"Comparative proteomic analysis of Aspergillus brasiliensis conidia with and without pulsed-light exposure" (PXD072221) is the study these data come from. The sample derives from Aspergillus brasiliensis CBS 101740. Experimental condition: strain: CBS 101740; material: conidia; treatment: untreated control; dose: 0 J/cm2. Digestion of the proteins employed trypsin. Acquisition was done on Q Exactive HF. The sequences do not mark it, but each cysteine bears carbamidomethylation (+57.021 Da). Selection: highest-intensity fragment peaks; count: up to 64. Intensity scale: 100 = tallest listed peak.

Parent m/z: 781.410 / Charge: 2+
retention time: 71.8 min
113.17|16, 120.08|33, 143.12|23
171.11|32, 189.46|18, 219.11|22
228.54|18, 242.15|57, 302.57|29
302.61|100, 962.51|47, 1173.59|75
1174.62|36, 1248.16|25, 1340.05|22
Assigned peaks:
| m/z | ion |
|---|---|
| 120.08 | imm. F |
| 143.12 | a2 |
| 171.11 | b2 |
| 219.11 | internal-AF |
| 242.15 | b3 |
| 962.51 | y9 |
| 1173.59 | y11 |
Proposed peptide: AVAFPNPNAIFSASR (90%)
Modifications: none; Chemical formula: C71H108N20O20; Bonds covered: 4 of 14; Protein's organism: Aspergillus brasiliensis; Neutral mass: 1560.805 Da